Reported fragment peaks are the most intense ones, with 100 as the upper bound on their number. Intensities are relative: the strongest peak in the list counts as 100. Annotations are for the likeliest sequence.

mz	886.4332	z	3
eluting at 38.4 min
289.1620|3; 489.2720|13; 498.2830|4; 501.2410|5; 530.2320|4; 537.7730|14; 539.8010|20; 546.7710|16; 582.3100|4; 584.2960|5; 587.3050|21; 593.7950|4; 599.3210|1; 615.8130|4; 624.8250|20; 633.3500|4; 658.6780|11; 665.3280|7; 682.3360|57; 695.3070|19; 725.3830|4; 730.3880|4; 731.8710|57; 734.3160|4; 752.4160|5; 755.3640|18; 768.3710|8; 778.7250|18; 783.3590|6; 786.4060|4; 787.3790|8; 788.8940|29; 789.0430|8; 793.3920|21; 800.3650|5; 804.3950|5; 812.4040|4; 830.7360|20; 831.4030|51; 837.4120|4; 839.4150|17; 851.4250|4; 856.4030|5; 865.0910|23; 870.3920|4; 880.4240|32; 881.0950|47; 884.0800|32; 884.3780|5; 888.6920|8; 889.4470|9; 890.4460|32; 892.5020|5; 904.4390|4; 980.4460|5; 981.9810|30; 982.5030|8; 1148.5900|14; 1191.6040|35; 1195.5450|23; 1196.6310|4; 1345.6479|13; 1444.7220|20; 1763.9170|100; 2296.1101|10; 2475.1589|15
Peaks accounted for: [(695.3070, "y(6)"), (851.4250, "y(7) +R"), (980.4460, "y(8) +E"), (1195.5450, "y(10) +NT"), (783.3590, "y(14)^2"), (501.2410, "b(4)"), (546.7710, "b(9)^2"), (1191.6040, "b(10) +V"), (624.8250, "b(11)^2 +G"), (682.3360, "b(12)^2 +D"), (731.8710, "b(13)^2 +V"), (788.8940, "b(14)^2 +N"), (839.4150, "b(15)^2 +T"), (981.9810, "b(17)^2 +ER"), (537.7730, "b(9)-H2O^2"), (587.3050, "b(10)-H2O^2"), (615.8130, "b(11)-H2O^2"), (1345.6479, "b(12)-H2O"), (1444.7220, "b(13)-H2O"), (2475.1589, "b(22)-NH3"), (865.0910, "parent-CH4SO^3"), (880.4240, "parent-H2O^3"), (530.2320, "internal PGM[+15.9949]LD")]
Candidate: IYSHYKQATVGDVNTERPGM[+15.9949]LDF
Match confidence: good
Lower-ranked matches: IYSHYKQATVGDVNTERP[+15.9949]GMLDF - speculative
Localization is not certain.
Mods: oxidation on M20
Formula: C117H177N31O38S
Bond coverage: 10 of 22
Measured neutral mass: 2656.278 Da
Residues the ladder does not order: I1-H4, Y5-T9, P18-F23

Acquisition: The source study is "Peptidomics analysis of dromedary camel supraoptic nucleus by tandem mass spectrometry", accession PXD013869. Derived from Camelus dromedarius. Experimental condition: run type: fraction series; material: supraoptic nucleus; setting: summer; extract: aqueous 2,5-dihydroxybenzoic acid extract, C18 HPLC fraction. There was no protease digestion in this experiment. Recorded on impact HD.